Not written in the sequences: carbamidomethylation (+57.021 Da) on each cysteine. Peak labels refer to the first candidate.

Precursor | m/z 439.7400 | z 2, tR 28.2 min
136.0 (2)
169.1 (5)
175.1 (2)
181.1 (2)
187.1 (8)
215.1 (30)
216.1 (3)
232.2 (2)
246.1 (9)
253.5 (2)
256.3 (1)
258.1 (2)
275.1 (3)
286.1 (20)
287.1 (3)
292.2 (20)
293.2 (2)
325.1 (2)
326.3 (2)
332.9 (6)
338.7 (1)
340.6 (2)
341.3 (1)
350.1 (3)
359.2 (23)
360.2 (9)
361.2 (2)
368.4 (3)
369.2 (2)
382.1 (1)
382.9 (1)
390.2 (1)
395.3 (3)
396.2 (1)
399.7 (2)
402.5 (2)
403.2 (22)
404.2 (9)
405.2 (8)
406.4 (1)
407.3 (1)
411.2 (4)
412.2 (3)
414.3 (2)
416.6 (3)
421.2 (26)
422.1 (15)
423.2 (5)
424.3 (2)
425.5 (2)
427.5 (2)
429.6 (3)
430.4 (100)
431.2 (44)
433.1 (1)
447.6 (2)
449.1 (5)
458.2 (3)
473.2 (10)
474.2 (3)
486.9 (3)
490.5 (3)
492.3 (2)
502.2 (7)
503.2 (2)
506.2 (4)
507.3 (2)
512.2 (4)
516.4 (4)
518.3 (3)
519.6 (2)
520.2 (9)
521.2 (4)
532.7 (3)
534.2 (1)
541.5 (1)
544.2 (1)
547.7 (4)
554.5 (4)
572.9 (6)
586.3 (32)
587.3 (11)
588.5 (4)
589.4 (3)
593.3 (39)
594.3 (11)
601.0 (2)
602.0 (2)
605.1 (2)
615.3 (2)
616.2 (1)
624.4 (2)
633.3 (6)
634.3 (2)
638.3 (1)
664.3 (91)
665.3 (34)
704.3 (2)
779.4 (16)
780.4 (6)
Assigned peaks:
- imm. Y, 136.0
- a2, 187.1
- b2, 215.1
- y2, 246.1
- b3, 286.1
- y3, 359.2
- y4, 430.4
- b4, 449.1
- b5-H2O, 502.2
- b5-H2O 13C, 503.2
- b5, 520.2
- b5 13C, 521.2
- y5, 593.3
- y5 13C, 594.3
- b6-H2O, 615.3
- b6, 633.3
- b6 13C, 634.3
- y6, 664.3
- y6 13C, 665.3
- b7, 704.3
- y7, 779.4
- y7 13C, 780.4
ID: VDAYALAR (confidence 0.99)
Elemental formula: C39H63N11O12 | Share of listed intensity explained: 54% | Bonds covered: 7 of 7 | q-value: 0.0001 | Source protein: YbaK/aminoacyl-tRNA synthetase-associated domain-containing protein (CHLRE_10g425950v5, A0A2K3D9I0) | Stretches of unproven order: none

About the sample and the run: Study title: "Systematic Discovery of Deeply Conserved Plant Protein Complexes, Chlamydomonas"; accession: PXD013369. Origin (species): Chlamydomonas reinhardtii. Peptides were produced with trypsin as the protease. Fragmentation type: CID. The fragment scans are low resolution (about ±0.5 m/z).